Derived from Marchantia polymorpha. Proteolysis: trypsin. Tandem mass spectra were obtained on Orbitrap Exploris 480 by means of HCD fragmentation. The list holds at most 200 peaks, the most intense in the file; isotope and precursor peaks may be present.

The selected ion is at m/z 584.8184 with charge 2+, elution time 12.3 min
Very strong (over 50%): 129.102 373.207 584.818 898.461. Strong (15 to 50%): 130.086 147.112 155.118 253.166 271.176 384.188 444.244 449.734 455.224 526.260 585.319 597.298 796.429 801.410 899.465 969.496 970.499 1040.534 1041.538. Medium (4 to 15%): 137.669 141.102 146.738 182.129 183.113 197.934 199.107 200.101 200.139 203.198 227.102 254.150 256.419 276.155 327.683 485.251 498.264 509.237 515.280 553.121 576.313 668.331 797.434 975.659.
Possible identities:
1. KAAPSAQAAPEK | firm
Mods: none; Molecular formula: C50H85N15O17; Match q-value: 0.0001; Measured neutral mass: 1167.622 Da; Order not fixed by the main ion series: S5-Q7
Matched peaks: 129.102 -> y1-H2O, 130.086 -> y1-NH3, 147.112 -> y1, 182.129 -> b2-H2O, 183.113 -> b2-NH3, 199.107 -> internal PE-CO, 200.101 -> internal AQ, 200.139 -> b2, 227.102 -> internal PE, 253.166 -> b3-H2O, 254.150 -> b3-NH3, 271.176 -> b3, 276.155 -> y2, 327.683 -> b7²⁺, 373.207 -> y3, 384.188 -> internal PSAQ, 444.244 -> y4, 449.734 -> y9²⁺, 455.224 -> internal PSAQA, 485.251 -> y10²⁺, 515.280 -> y5, 526.260 -> internal PSAQAA, 584.818 -> prec²⁺, 585.319 -> prec²⁺ iso1, 796.429 -> b9, 797.434 -> b9 iso1, 801.410 -> y8, 898.461 -> y9, 899.465 -> y9 iso1, 969.496 -> y10, 970.499 -> y10 iso1, 1040.534 -> y11, 1041.538 -> y11 iso1